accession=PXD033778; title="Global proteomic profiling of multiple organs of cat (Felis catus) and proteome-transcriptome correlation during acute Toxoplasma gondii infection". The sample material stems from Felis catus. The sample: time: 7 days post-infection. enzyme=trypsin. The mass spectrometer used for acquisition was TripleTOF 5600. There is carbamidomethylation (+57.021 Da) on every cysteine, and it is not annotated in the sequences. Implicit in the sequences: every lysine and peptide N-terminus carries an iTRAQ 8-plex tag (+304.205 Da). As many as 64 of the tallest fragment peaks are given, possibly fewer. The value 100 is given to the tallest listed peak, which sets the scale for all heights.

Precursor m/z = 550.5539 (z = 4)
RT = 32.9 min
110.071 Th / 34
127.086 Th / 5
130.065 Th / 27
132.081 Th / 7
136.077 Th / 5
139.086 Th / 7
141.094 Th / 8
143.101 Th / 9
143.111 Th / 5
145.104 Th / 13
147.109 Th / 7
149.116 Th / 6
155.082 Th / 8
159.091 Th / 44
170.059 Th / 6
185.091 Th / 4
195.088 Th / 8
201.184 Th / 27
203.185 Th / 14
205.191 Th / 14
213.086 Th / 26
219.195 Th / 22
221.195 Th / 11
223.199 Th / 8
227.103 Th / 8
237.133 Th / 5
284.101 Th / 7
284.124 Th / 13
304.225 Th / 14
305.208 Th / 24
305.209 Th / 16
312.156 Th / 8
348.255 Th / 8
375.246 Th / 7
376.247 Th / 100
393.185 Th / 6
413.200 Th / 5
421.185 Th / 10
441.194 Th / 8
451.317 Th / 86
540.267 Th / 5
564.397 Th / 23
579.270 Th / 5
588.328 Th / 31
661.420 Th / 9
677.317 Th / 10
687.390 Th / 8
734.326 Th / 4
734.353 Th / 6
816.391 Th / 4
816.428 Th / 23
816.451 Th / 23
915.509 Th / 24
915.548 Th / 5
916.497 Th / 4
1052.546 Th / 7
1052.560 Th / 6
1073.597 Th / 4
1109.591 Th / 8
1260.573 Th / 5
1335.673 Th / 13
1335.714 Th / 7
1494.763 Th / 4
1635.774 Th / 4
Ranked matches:
1) APDVEVHGPEWNLK: 99%
Mass error: -3.6 ppm | Bond coverage: 10 of 13 | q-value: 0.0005 | Protein match: AHNAK nucleoprotein (AHNAK, A0ABI8ARF9) | Location: 540-553 | Residues the ladder does not order: P2-D3, P9-E10, W11-N12
Fragment matches:
110.071 Th / 34 immonium H
127.086 Th / 5 internal GP-CO
130.065 Th / 27 none
132.081 Th / 7 none
136.077 Th / 5 none
139.086 Th / 7 none
141.094 Th / 8 none
143.101 Th / 9 none
143.111 Th / 5 none
145.104 Th / 13 none
147.109 Th / 7 none
149.116 Th / 6 none
155.082 Th / 8 internal GP
159.091 Th / 44 immonium W
170.059 Th / 6 none
185.091 Th / 4 internal PD-CO
195.088 Th / 8 internal HG
201.184 Th / 27 none
203.185 Th / 14 none
205.191 Th / 14 none
213.086 Th / 26 internal PD
219.195 Th / 22 none
221.195 Th / 11 none
223.199 Th / 8 none
227.103 Th / 8 internal PE
237.133 Th / 5 internal VH
284.101 Th / 7 none
284.124 Th / 13 internal GPE
304.225 Th / 14 none
305.208 Th / 24 none
305.209 Th / 16 cleaved tag
312.156 Th / 8 internal PDV
348.255 Th / 8 a1
375.246 Th / 7 none
376.247 Th / 100 b1
393.185 Th / 6 none
413.200 Th / 5 none
421.185 Th / 10 internal HGPE
441.194 Th / 8 internal PDVE
451.317 Th / 86 y1
540.267 Th / 5 internal PDVEV
564.397 Th / 23 y2
579.270 Th / 5 none
588.328 Th / 31 b3
661.420 Th / 9 y3-NH3
677.317 Th / 10 none
687.390 Th / 8 b4
734.326 Th / 4 none
734.353 Th / 6 none
816.391 Th / 4 none
816.428 Th / 23 none
816.451 Th / 23 b5
915.509 Th / 24 b6
915.548 Th / 5 none
916.497 Th / 4 none
1052.546 Th / 7 none
1052.560 Th / 6 b7
1073.597 Th / 4 y6-NH3
1109.591 Th / 8 b8
1260.573 Th / 5 none
1335.673 Th / 13 b10
1335.714 Th / 7 none
1494.763 Th / 4 none
1635.774 Th / 4 none